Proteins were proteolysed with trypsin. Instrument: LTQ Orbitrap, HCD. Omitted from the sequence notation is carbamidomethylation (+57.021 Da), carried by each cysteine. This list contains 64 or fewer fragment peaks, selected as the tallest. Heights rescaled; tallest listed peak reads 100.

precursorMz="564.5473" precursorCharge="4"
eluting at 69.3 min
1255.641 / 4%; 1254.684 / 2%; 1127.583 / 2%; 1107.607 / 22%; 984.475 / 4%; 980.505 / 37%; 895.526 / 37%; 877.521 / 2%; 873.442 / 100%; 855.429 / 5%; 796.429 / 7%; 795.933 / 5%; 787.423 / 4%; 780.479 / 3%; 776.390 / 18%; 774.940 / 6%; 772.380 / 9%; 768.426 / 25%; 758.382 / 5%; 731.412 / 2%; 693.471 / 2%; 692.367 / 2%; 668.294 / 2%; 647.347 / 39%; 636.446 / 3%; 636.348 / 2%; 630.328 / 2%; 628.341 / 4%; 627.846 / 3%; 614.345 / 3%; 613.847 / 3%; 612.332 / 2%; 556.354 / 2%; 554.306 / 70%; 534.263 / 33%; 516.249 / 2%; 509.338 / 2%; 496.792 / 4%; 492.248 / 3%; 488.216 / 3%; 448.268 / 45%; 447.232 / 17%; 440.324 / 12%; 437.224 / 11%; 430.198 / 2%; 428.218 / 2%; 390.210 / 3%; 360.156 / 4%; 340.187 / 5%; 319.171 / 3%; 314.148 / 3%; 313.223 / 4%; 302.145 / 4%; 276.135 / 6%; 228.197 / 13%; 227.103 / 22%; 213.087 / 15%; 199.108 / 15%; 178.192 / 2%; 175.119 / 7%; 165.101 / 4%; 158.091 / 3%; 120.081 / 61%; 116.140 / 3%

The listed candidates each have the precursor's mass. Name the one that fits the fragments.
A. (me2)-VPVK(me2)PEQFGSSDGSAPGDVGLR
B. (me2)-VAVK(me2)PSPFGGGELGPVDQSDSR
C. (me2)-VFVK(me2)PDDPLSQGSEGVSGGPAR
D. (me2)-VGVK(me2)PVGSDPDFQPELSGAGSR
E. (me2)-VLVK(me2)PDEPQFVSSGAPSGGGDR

The peptide is (me2)-VGVK(me2)PVGSDPDFQPELSGAGSR (D). Matched ions (b and y): 2 for A, 2 for B, 1 for C, 19 for D and 1 for E.

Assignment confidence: 0.90
Explained peaks:
- 120.08: imm. F
- 158.09: y1-NH3+
- 175.12: y1+
- 199.11: internal PE-CO
- 213.09: internal DP
- 227.10: internal PE
- 276.14: internal FQ
- 302.15: y3-NH3+
- 313.22: internal GVK(me2)
- 319.17: y3+
- 340.19: internal PEL
- 360.16: internal PDF
- 390.21: y4+
- 428.22: y9-H2O++
- 437.22: y9++
- 440.32: b4+
- 447.23: y5+
- 448.27: b9++
- 488.22: internal PDFQ
- 492.25: y10-H2O++
- 496.79: b10++
- 516.25: y6-H2O+
- 534.26: y6+
- 554.31: b11++
- 627.85: b12++
- 636.45: b6+
- 647.35: y7+
- 693.47: b7+
- 758.38: y8-H2O+
- 776.39: y8+
- 855.43: y9-H2O+
- 873.44: y9+
- 877.52: b9-H2O+
- 895.53: b9+
- 984.48: y10-NH3+
- 1107.61: b11+
- 1254.68: b12+